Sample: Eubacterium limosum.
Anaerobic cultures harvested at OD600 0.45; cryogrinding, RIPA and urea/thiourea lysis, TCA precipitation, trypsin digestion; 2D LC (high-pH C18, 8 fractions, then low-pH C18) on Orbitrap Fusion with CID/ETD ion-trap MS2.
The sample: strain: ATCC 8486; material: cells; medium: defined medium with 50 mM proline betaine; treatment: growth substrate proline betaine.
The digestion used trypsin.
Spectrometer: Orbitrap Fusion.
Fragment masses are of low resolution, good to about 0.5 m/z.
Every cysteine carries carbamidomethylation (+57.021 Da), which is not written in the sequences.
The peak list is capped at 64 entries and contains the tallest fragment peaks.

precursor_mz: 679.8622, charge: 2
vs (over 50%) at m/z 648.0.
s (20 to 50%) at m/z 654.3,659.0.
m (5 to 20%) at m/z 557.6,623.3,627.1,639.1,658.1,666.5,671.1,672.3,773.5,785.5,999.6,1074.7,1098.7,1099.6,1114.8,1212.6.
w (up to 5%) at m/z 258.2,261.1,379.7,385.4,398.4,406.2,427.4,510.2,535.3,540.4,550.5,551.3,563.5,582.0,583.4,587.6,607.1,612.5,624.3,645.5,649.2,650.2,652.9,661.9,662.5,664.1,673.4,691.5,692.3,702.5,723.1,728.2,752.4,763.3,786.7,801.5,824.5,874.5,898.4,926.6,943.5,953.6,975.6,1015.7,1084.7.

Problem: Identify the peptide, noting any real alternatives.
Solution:
#1 IM(+15.99)VTLLHEMQK (confident)

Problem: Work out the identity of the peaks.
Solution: 406.2 = y3, 535.3 = y4, 785.5 = y6, 999.6 = y8, 1098.7 = y9, 623.3 = y10++, 261.1 = b2, 824.5 = b7, 953.6 = b8, 1084.7 = b9, 1212.6 = b10, 258.2 = y2-NH3, 654.3 = y5-H2O, 671.1 = prec-H2O++, 1099.6 = y9 iso1

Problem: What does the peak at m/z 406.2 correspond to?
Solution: Identity of m/z 406.2: y3 - the last 3 residues (MQK), charge 1+.

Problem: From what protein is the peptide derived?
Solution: Acetyl-CoA acetyltransferase (B2M23_01195, A0AAC9QRC8), residues 358 to 368.